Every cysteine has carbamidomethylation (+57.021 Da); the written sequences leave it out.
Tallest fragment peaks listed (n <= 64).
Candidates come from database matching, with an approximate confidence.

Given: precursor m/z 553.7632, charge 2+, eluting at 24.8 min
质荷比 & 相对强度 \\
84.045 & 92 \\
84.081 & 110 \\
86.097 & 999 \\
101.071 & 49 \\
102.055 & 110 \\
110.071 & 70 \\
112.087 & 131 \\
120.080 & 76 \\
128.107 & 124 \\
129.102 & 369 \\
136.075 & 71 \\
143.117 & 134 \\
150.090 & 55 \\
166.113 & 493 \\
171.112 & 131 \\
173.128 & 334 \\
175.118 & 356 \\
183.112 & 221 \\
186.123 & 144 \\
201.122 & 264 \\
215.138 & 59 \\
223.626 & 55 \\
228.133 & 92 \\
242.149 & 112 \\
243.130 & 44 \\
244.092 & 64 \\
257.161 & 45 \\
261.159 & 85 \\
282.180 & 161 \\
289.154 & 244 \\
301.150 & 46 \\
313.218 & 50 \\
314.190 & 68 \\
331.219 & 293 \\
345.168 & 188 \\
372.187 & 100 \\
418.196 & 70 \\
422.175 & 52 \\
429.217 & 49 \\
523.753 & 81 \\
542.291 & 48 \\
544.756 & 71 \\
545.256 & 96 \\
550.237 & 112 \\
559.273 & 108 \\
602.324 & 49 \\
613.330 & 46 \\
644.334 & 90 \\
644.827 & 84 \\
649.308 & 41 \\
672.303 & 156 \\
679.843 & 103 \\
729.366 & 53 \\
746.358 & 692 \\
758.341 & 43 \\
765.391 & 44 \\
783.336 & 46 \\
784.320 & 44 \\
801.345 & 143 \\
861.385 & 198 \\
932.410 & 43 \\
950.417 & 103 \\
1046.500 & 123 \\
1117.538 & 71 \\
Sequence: [+27.9949]-FLENEDRR
Estimated confidence: good, 85%
Other contenders: none in contention
Modifications: formylation on the N-terminus
Formula: C46H71N15O17
Monoisotopic mass: 1105.5152 Da
Precursor error: -3.1 ppm
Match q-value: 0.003
Protein match: Alpha-1-antitrypsin (SERPINA1, P01009)
Protein positions: 299-306
Taxon: Homo sapiens
Measured neutral mass: 1105.512 Da
Residues the ladder does not order: F1-L2, N4-D6
Interpreted peaks: 175.12 y1 +R | 331.22 y2 +R | 345.17 y5^2+ +NED | 289.15 b2 +[+27.9949]-FL | 418.20 b3 +E | 932.41 b7 | 314.19 y2-NH3 | 429.22 y3-NH3 | 672.30 y5-NH3 | 801.35 y6-NH3 | 261.16 a2 | 544.76 parent-H2O^2+ | 84.05 Imm-E-H2O | 86.10 Imm-L/I | 102.06 Imm-E | 112.09 Imm-R-NH3 | 120.08 Imm-F | 545.26 parent-H2O^2+ iso1

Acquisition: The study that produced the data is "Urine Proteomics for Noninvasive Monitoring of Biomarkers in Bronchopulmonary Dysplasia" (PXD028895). The biological material was derived from Homo sapiens. Experimental condition: material: urine; time: within 72 hours of birth; extract: MStern Blotting tryptic digest. The peptides come from proteins digested with trypsin. Measured on Q Exactive (HCD).